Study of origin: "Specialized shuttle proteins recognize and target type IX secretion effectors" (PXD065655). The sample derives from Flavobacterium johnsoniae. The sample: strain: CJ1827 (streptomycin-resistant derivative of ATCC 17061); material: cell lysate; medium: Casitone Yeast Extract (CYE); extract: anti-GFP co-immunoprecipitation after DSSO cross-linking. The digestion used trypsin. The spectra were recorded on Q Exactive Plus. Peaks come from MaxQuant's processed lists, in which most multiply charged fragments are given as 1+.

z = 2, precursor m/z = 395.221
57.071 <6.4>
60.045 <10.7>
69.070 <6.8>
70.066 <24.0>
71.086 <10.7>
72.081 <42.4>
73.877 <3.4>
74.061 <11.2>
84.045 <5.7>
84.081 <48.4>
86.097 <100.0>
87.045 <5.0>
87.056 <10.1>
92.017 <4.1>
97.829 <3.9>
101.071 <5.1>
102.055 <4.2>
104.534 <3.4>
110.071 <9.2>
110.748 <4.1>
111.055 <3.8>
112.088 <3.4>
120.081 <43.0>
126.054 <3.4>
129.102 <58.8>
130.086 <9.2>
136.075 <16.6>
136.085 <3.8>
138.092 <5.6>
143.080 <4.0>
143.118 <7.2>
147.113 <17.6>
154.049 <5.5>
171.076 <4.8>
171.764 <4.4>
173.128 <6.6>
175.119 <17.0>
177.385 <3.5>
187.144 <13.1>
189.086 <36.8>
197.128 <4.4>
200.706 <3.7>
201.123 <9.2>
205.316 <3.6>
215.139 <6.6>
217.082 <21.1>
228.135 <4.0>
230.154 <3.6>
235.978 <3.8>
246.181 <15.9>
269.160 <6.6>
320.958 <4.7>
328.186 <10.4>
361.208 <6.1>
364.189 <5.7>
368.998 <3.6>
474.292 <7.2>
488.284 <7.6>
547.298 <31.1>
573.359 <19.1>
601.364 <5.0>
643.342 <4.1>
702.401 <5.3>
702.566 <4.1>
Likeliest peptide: SEVLDVK (99%)
Modified residues: none | Theoretical neutral mass: 788.4280 Da | Bonds covered: 6 of 6 | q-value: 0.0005 | Residues the ladder does not order: none
Ions assigned:
60.045,a1+
72.081,imm V
84.045,imm E-H2O
84.081,imm K-NH3
86.097,imm L/I
102.055,imm E
129.102,y1-H2O+
130.086,y1-NH3+
147.113,y1+
189.086,a2+
217.082,b2+
246.181,y2+
328.186,VLD internal
361.208,y3+
474.292,y4+
573.359,y5+
702.401,y6+